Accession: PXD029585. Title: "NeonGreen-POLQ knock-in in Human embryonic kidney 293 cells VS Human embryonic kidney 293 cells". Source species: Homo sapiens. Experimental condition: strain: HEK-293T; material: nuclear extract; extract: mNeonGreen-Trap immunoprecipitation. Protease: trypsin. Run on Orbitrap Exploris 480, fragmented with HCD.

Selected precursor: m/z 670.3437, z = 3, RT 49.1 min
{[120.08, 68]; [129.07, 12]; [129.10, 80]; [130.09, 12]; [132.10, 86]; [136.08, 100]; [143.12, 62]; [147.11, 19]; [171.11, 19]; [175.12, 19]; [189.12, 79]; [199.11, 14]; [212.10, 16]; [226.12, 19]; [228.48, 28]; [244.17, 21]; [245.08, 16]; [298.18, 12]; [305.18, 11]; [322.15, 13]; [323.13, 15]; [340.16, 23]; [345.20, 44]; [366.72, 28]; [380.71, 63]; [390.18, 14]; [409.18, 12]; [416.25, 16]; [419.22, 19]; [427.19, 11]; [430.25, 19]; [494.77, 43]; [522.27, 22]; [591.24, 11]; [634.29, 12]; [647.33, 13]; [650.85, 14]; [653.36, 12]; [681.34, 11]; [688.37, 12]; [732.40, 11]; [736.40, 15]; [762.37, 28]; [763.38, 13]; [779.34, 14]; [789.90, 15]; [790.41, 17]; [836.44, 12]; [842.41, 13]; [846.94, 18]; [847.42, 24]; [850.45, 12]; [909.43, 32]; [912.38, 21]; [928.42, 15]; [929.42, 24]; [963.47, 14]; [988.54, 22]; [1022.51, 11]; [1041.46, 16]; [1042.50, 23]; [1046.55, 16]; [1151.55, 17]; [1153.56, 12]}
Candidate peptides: {"ARHDSPDLAPNVTYSLPR": "60%", "other": "40%"}
Peak identities: imm. Y 136.08, y1 175.12, b7 2+ 390.18, y6 736.40, b7 779.34, b17-NH3 2+ 909.43, b9 963.47, b10-H2O 1042.50, y9 1046.55